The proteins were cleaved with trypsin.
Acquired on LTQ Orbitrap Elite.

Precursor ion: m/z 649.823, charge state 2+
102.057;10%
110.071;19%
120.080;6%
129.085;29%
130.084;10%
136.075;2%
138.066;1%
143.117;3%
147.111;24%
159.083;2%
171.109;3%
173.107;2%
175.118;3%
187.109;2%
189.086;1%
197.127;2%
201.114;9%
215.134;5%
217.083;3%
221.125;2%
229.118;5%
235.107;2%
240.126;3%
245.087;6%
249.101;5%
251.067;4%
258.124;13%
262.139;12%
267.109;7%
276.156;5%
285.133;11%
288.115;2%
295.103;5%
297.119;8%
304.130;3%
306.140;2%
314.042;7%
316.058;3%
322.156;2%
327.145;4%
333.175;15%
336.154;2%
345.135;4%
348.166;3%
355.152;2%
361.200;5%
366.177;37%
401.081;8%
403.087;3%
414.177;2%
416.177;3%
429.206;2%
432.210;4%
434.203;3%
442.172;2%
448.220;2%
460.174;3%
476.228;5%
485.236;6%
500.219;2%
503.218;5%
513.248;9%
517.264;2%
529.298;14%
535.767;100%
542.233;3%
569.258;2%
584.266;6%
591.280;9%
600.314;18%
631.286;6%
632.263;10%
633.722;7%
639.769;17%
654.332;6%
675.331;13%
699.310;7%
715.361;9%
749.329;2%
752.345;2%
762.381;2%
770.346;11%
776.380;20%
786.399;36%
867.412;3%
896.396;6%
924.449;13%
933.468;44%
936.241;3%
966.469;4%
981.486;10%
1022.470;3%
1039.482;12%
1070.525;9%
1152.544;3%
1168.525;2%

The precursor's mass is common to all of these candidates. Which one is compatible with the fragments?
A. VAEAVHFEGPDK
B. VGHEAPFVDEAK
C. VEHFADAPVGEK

Candidate C: VEHFADAPVGEK. Match counts for b and y ions: 3 for A, 3 for B and 16 for C.

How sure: very strong, 99%
Assigned peaks:
* 110.07 = immonium H
* 120.08 = immonium F
* 130.08 = y1-NH3
* 147.11 = y1
* 197.13 = internal PV
* 229.12 = b2
* 267.11 = internal EH
* 276.16 = y2
* 285.13 = internal HF
* 333.18 = y3
* 348.17 = b3-H2O
* 366.18 = b3
* 414.18 = internal EHF
* 434.20 = b8²⁺
* 513.25 = b4
* 529.30 = y5
* 535.77 = y10²⁺
* 591.28 = y11-H2O²⁺
* 699.31 = b6
* 715.36 = y7
* 770.35 = b7
* 786.40 = y8
* 933.47 = y9
* 966.47 = b9
* 1070.53 = y10